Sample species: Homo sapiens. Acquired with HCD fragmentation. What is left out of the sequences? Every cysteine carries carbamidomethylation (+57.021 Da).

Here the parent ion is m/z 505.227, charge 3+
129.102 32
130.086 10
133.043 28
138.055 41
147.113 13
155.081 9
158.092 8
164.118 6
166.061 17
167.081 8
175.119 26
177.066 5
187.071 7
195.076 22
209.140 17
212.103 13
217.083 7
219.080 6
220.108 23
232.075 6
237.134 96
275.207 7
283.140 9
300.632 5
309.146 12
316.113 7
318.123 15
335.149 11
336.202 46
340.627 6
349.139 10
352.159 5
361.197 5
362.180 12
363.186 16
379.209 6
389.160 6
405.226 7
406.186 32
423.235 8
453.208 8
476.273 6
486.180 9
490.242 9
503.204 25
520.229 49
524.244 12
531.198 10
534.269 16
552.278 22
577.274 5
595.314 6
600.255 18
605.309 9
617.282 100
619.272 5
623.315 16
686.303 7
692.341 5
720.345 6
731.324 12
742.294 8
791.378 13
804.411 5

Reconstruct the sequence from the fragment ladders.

With m/z 505.227 and charge 3+, the precursor has a neutral mass of 1512.659 Da.

With water plus a proton (19.018) as the starting point, the y ladder from the C-terminus reads:
y1 175.119: +156.101 = R
y2 335.149: +160.030 = C(+57.02)
y3 406.186: +71.037 = A
y4 520.229: +114.043 = N
y5 617.282: +97.053 = P
y6 731.324: +114.042 = N
Difference between MH+ and the last y ion: 782.34 = a gap of unknown composition

b series, N-terminal residue first, counted from a proton (1.007):
b2 237.134: +236.127 = a gap that may be H + V (this step gives no order)
b3 336.202: +99.068 = V
b4 423.235: +87.033 = S
b5 552.278: +129.043 = E
b6 623.315: +71.037 = A

The complement of y 731.324 lies 160.03 from b 623.315: C(+57.02)

These singly charged ions give only part of the sequence: (236.127 Da)VSEACNPNACR.

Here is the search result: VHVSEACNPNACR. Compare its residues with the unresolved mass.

VH weighs 236.127, for the gap of 236.127.
Whole peptide: calculated 1512.656 Da, measured 1512.659.

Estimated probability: 0.99
Peak identities: {"y1": 175.119, "y2": 335.149, "y3": 406.186, "y4": 520.229, "y5": 617.282, "y5++": 309.146, "y6": 731.324, "b2": 237.134, "b3": 336.202, "b4": 423.235, "b5": 552.278, "b6": 623.315, "y1-NH3": 158.092, "y2-NH3": 318.123, "y3-NH3": 389.160, "y4-NH3": 503.204, "y5-NH3": 600.255, "y5-NH3++": 300.632, "b4-H2O": 405.226, "b5-H2O": 534.269, "b6-H2O": 605.309, "a2": 209.140, "internal NP": 212.103, "internal SE": 217.083, "internal AC": 232.075, "internal PNA": 283.140, "internal HVSE": 453.208, "internal CNPN": 486.180, "imm C(cam)": 133.043}